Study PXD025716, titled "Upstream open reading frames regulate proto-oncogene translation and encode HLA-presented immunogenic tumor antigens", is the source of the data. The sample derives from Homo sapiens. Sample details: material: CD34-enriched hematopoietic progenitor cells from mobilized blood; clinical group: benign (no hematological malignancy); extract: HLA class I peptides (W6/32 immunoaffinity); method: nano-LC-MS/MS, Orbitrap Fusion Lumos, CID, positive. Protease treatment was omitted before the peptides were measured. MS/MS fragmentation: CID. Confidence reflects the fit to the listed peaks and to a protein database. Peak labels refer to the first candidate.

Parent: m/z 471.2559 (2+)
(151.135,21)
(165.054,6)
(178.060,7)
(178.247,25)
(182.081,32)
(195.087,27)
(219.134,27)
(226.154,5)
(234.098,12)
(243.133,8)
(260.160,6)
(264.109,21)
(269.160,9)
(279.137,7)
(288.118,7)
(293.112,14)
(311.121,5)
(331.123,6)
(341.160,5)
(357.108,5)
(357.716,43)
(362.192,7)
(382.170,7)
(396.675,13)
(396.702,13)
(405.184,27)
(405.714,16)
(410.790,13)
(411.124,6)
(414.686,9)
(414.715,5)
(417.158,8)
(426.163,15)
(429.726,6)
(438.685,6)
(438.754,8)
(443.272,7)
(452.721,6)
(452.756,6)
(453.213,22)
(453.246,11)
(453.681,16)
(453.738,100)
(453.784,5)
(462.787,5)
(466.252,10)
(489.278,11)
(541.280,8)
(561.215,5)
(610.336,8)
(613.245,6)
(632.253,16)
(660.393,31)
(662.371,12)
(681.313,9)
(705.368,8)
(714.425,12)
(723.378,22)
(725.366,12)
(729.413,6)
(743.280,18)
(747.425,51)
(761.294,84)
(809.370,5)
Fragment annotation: 195.09 = b(2); 219.13 = y(2); 264.11 = b(3)-H2O; 362.19 = b(7)++; 396.70 = b(8)-H2O++; 660.39 = y(6); 705.37 = b(7)-H2O; 723.38 = b(7); 729.41 = y(7)-H2O; 747.43 = y(7)
Best match: GHSEKAISL
Certainty: secure
Formula: C40H68N12O14; Monoisotopic mass: 940.4978 Da; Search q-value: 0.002; From protein: Nuclear exosome regulator NRDE2 (NRDE2, Q9H7Z3)